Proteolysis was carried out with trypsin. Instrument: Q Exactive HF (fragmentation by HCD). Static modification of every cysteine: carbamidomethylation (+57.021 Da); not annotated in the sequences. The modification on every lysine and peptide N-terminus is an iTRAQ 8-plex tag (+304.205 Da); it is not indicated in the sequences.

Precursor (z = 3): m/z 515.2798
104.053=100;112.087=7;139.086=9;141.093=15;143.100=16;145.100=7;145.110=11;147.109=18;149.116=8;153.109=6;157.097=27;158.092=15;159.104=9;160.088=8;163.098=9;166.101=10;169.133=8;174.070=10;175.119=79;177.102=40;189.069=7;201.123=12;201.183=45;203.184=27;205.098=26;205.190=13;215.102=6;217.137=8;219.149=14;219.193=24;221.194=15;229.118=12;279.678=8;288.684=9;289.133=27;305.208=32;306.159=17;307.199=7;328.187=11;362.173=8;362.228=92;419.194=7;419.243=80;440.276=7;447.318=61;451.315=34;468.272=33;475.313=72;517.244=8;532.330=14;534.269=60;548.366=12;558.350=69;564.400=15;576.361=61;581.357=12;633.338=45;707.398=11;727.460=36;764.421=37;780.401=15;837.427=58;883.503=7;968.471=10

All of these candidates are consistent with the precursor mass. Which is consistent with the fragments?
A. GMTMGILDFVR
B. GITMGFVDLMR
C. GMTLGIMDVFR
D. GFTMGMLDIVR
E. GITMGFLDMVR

Chosen: B (GITMGFVDLMR).

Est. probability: 99%
Labelled peaks: 175.119 (y1+), 306.159 (y2+), 419.243 (y3+), 534.269 (y4+), 633.338 (y5+), 780.401 (y6+), 837.427 (y7+), 968.471 (y8+), 362.228 (b1+), 475.313 (b2+), 576.361 (b3+), 707.398 (b4+), 764.421 (b5+), 158.092 (y1-NH3+), 289.133 (y2-NH3+), 517.244 (y4-NH3+), 558.350 (b3-H2O+), 447.318 (a2+), 548.366 (a3+), 177.102 (internal-GF-CO), 189.069 (internal-MG), 201.123 (internal-DL-CO), 205.098 (internal-GF), 215.102 (internal-VD), 229.118 (internal-DL), 328.187 (internal-VDL), 362.173 (internal-FVD), 419.194 (internal-GFVD), 104.053 (immonium M), 112.087 (immonium R-NH3)